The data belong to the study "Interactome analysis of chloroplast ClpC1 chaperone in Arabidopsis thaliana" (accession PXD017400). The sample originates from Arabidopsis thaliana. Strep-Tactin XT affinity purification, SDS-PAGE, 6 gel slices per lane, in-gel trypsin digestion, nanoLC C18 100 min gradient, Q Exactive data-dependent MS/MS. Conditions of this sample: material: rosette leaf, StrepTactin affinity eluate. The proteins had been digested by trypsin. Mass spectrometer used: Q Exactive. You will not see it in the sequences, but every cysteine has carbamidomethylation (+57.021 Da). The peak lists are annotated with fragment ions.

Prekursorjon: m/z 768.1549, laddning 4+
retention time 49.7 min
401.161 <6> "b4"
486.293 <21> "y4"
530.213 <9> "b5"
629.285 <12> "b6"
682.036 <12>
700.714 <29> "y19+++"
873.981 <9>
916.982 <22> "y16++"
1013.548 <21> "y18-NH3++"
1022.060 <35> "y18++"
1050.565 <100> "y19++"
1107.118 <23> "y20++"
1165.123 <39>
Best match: N[Deamidated]GVEEVLDLGPLSDFEKEGLEALKPELK (fairly confident)
Chemical formula: C137H221N31O48
Calculated mass: 3068.5805 Da
Matched intensity: 82%
Backbone bonds with an ion: 8 of 27
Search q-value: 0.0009
Measured neutral mass: 3068.590 Da
Order not fixed by the main ion series: N1-E4, L7-D8, P11-L12, S13-K24, P25-K28